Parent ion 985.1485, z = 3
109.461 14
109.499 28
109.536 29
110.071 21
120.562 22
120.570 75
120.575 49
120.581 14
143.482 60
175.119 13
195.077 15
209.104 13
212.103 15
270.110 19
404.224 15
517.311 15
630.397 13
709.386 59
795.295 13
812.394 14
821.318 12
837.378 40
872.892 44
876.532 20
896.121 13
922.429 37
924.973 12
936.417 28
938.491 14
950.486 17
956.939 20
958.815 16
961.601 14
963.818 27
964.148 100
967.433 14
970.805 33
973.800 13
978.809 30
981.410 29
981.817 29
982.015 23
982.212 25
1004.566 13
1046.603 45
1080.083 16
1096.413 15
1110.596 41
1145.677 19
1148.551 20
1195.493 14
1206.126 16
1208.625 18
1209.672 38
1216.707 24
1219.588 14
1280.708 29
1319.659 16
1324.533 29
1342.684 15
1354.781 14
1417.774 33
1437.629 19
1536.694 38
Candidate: (+26.02)-NESGEDHSVDVELVHAVSM(+15.99)FVILTQR
Confidence in the match: speculative, 30%
Alternative assignments: none
What each peak is: 175.12 (y1+); 404.22 (y3+); 517.31 (y4+); 630.40 (y5+); 876.53 (y7+); 1110.60 (y9+); 1209.67 (y10+); 1280.71 (y11+); 1417.77 (y12+); 709.39 (y12++); 1080.08 (y19++); 1206.13 (y21++); 1342.68 (y24++); 270.11 (b2+); 795.30 (b7+); 1096.41 (b10+); 1195.49 (b11+); 1324.53 (b12+); 1437.63 (b13+); 1536.69 (b14+); 837.38 (b15++); 872.89 (b16++); 922.43 (b17++); 1046.60 (y9-CH4SO+); 1145.68 (y10-CH4SO+); 1216.71 (y11-CH4SO+); 956.94 (b18-H2O++); 963.82 (p-CH4SO+++); 209.10 (internal HA); 110.07 (imm H)

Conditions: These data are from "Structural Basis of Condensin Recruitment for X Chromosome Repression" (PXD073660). Derived from Caenorhabditis elegans. Sample conditions: treatment: BS3 cross-linking; dose: 0.5 mM BS3; extract: in-gel trypsin digest of cross-linked bands. Digestion of the proteins employed trypsin. The peptides were measured on Orbitrap Ascend.